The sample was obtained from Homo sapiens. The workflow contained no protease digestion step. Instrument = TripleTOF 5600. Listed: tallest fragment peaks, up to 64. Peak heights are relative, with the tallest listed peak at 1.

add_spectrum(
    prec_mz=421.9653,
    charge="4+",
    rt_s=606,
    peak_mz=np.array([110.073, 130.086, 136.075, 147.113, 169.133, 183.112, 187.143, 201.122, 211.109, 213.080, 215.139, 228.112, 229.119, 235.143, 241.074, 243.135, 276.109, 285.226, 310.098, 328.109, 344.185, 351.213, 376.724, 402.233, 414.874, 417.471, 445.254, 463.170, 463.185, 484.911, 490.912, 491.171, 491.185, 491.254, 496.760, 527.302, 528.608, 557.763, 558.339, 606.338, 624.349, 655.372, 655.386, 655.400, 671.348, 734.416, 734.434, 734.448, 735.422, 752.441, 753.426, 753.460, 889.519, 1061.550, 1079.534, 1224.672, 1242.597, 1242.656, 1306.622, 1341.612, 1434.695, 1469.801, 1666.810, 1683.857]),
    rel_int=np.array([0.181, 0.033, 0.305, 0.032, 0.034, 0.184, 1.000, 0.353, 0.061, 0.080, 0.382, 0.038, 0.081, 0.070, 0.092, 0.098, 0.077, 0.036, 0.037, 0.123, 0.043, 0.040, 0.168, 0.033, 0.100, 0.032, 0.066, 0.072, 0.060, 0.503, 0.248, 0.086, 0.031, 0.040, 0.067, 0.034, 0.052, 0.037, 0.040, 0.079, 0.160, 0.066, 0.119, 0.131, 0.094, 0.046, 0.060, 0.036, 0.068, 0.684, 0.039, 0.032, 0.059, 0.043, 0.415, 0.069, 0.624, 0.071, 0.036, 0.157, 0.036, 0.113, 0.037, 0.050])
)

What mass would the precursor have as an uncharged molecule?
The m/z less the proton mass (1.00728), all multiplied by 4, is 1683.832 Da.

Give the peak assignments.
147.113 → y1 +K
402.233 → y4 +SPA
558.339 → y5 +R
655.386 → y6 +P
752.441 → y7 +P
376.724 → y7++
889.519 → y8 +H
445.254 → y8++
496.760 → y9++ +C
1079.534 → y10 +S
1242.597 → y11 +Y
414.874 → y11+++
671.348 → y12++ +V
490.912 → y13+++ +E
528.608 → y14+++ +L
215.139 → b2 +TL
344.185 → b3 +E
130.086 → y1-NH3
201.122 → y2-NH3
734.434 → y7-H2O
735.422 → y7-NH3
1061.550 → y10-H2O
187.143 → a2
417.471 → precursor-H2O++++
211.109 → int. EV-H2O
213.080 → int. CH-CO
229.119 → int. EV
241.074 → int. CH
243.135 → int. LE
310.098 → int. SCH-H2O
328.109 → int. SCH
351.213 → int. PPR
491.171 → int. YSCH
606.338 → int. PPRSPA
110.073 → immonium H
136.075 → immonium Y
491.254 → y13+++ 13C

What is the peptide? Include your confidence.
TLEVYSCHPPRSPAK (0.99)

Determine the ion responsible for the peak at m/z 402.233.
The peak at m/z 402.233 is the ion y4, which here means the last 4 residues (SPAK), charge 1+.

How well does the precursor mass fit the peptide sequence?
A theoretical m/z of 421.9673 puts the error at -4.8 ppm.

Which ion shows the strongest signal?
At m/z 187.143 the ion is a2, which denotes the first 2 residues (TL), charge 1+, minus CO.